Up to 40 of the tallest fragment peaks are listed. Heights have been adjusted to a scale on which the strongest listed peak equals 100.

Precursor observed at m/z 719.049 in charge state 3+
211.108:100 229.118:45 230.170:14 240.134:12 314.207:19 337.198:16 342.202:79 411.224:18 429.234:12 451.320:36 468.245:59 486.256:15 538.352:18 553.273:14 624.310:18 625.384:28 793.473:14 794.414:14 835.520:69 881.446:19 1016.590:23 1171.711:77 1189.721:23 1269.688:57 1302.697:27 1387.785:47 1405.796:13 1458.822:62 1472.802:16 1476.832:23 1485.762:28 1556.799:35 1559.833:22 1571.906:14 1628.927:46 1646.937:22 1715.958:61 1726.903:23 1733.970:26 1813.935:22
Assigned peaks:
| m/z | ion |
|---|---|
| 451.320 | y1+ +K(+304.21) |
| 538.352 | y2+ +S |
| 625.384 | y3+ +S |
| 835.520 | y5+ +PL |
| 1269.688 | y8+ +PRT(+79.97) |
| 1485.762 | y10+ +SE |
| 1556.799 | y11+ +A |
| 1726.903 | y13+ +GL |
| 1813.935 | y14+ +S |
| 229.118 | b2+ +(+42.01)-SV |
| 342.202 | b3+ +L |
| 429.234 | b4+ +S |
| 486.256 | b5+ +G |
| 1171.711 | y8-H3PO4+ |
| 1387.785 | y10-H3PO4+ |
| 1458.822 | y11-H3PO4+ |
| 1571.906 | y12-H3PO4+ |
| 1628.927 | y13-H3PO4+ |
| 1715.958 | y14-H3PO4+ |
| 211.108 | b2-H2O+ |
| 411.224 | b4-H2O+ |
| 468.245 | b5-H2O+ |
| 314.207 | a3+ |
Proposed sequence: (+42.01)-SVLSGLASEPRT(+79.97)PLSSK(+304.21) - 0.85 / (+42.01)-SVLSGLAS(+79.97)EPRTPLSSK(+304.21) - 0.15
PTMs: acetylation on the N-terminus, phosphorylation on T12 and a TMTpro tag on K17
Elemental formula: C84[13C]7H157N22[15N]2O33P
Monoisotopic mass: 2154.1258 Da
Intensity explained: 76%
Measured neutral mass: 2154.125 Da

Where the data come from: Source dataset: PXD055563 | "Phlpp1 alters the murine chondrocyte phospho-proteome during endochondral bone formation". This one is from Mus musculus. The sample: material: chondrocytes; extract: phosphopeptide enriched (Fe-NTA); fraction: 10. The digesting enzyme was trypsin. Spectra from Orbitrap Fusion Lumos.